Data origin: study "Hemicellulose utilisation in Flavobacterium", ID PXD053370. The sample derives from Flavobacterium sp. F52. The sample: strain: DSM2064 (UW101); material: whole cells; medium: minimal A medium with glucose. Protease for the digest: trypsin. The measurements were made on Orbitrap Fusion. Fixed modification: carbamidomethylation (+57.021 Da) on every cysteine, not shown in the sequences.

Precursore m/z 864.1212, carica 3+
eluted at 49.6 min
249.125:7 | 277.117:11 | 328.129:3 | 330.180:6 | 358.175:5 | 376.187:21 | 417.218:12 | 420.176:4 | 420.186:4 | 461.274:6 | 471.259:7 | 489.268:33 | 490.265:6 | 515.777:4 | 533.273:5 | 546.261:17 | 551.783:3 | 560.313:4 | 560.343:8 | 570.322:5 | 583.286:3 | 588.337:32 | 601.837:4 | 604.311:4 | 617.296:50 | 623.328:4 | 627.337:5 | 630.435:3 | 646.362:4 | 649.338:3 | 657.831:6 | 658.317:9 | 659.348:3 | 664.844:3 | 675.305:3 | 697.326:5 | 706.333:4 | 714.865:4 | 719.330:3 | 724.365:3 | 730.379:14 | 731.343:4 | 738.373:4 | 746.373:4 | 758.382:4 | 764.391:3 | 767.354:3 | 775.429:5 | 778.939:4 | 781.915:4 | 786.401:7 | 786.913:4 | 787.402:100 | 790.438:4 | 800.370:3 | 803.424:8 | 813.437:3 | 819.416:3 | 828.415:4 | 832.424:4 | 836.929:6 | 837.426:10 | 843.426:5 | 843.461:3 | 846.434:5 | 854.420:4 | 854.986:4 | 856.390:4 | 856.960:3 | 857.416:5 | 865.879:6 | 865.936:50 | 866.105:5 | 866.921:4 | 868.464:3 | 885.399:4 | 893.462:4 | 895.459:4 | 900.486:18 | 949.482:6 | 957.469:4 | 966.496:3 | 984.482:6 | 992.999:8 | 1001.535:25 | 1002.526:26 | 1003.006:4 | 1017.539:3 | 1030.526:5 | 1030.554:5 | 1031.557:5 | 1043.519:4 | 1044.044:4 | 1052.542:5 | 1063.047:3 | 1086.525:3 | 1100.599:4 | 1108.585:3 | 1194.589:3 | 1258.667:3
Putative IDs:
1. EFVLVGGTNLNTSGTVTLGIAEGGQR, probability 0.99
Calculated monoisotopic mass: 2589.3398 Da
Precursor error: +0.7 ppm
Matched intensity: 52%
Cleavages seen: 15 of 25
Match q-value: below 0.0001
Precursor neutral mass: 2589.342 Da
Interpreted peaks:
249.125  a2
277.117  b2
358.175  b3-H2O
376.187  b3
417.218  y4
461.274  a4
471.259  b4-H2O
489.268  b4
546.261  y5
560.343  a5
570.322  b5-H2O
588.337  b5
617.296  y6
664.844  y14-NH3^2
714.865  y15-H2O^2
730.379  y7
775.429  a8
787.402  y8
803.424  b8
900.486  y9
992.999  y21-H2O^2
1001.535  y10
1030.554  b10
1031.557  b10 M+1
1100.599  y11
1258.667  y13